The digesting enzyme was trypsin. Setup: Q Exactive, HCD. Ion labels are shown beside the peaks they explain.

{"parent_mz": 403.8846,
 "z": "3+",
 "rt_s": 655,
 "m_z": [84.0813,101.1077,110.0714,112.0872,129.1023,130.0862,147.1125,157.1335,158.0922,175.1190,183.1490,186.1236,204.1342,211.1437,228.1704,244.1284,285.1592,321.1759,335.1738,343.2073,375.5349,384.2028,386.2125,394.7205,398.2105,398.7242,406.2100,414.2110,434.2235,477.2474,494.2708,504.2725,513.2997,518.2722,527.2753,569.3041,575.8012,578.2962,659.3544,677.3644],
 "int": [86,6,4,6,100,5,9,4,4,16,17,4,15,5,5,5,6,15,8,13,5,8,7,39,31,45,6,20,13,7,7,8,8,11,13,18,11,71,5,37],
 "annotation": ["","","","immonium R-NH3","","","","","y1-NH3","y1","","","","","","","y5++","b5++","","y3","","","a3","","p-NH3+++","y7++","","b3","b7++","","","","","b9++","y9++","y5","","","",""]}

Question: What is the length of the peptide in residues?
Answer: 10 residues.

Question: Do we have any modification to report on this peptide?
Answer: Negative.

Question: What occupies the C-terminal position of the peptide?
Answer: Residue: arginine (R).

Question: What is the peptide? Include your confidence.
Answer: RQEARPEPAR (very likely, 95%)

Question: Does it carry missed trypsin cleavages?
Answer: n = 1; after R1.